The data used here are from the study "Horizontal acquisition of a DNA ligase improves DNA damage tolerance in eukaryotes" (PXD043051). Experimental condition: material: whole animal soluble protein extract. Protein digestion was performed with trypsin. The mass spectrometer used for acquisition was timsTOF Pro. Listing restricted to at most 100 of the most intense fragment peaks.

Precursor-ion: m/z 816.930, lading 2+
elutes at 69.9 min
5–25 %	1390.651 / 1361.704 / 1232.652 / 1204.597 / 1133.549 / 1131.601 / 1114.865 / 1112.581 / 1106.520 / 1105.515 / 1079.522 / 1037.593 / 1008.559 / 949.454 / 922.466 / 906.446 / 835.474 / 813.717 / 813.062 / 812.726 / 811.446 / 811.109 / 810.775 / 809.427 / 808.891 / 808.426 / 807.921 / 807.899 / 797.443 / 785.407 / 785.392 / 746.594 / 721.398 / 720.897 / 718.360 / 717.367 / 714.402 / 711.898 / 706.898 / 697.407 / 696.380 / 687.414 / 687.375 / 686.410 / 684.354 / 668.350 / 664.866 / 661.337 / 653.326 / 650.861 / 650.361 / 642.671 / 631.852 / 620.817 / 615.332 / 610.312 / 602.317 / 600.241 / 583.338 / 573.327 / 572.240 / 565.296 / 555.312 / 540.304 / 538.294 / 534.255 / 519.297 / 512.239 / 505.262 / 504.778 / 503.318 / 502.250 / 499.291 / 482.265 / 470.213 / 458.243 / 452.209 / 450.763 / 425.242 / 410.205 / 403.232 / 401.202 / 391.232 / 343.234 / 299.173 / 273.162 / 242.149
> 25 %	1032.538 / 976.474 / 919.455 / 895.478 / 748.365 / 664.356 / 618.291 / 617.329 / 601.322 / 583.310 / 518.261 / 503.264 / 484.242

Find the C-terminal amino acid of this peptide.
Lysine (K).

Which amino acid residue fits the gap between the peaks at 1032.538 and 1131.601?
It works out to 99.063, which fits valine (V) (residue mass 99.068).

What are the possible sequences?
TGIETVITTVDPQMK (99%)

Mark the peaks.
ion	m/z
y4	503.264
y5	618.291
y8	919.455
y9	1032.538
y10	1131.601
y11	1232.652
y12	1361.704
b4	401.202
b5	502.250
b6	601.322
b7	714.402
b5-H2O	484.242
b6-H2O	583.310
b8-H2O	797.443
b11-H2O	1112.581
a6	573.327
a7	686.410
precursor-H2O 2+	807.921
precursor-H2O 2+ 13C	808.426
Probably mixed in: LQGEVEDLMVDVER, charge 2, m/z 816.40; its peaks: b2 242.149, b3 299.173, y3 403.232, y5 617.329, y6 748.365, y8 976.474, y9 1105.515, y12 1390.651